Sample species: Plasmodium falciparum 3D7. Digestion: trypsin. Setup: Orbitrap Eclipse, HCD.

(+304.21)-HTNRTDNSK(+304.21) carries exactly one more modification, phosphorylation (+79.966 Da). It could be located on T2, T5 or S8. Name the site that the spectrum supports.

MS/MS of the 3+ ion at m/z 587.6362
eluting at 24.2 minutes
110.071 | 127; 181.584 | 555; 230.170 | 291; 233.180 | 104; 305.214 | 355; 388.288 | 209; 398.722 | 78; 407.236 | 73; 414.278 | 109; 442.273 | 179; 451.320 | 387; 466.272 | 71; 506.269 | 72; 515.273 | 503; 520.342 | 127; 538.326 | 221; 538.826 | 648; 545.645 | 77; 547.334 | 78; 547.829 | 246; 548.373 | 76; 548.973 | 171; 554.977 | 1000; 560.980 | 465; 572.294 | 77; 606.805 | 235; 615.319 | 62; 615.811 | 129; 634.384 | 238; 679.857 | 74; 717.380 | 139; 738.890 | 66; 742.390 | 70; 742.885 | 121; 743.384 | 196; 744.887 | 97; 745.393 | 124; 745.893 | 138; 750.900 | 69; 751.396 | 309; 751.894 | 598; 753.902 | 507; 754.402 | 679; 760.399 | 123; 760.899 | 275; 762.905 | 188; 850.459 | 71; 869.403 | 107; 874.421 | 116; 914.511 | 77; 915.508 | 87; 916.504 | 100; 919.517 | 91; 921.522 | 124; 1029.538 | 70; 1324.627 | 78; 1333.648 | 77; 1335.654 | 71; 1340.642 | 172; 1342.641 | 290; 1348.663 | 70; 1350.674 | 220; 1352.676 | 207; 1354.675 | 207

The location is S8: (+304.21)-HTNRTDNS(+79.97)K(+304.21). A fit to b6(2+) at 515.273, b7(2+) at 572.294 and b5 at 914.511 is obtained with S8 and not with T5. The signal assigned to b6(2+) at 515.273, b7(2+) at 572.294 and b5 at 914.511 is compatible with S8 and not with T2.

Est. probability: 99%
Explained peaks: 451.320 -> y1, 442.273 -> b1, 407.236 -> b4(2+), 914.511 -> b5, 1029.538 -> b6, 515.273 -> b6(2+), 572.294 -> b7(2+), 520.342 -> y2-98, 634.384 -> y3-98, 850.459 -> y5-98, 398.722 -> b4-17(2+), 506.269 -> b6-18(2+), 606.805 -> b8-98(2+), 414.278 -> a1, 554.977 -> prec-98(3+), 110.071 -> immonium H, 305.214 -> intact tag, 915.508 -> b5 iso1, 916.504 -> b5 iso2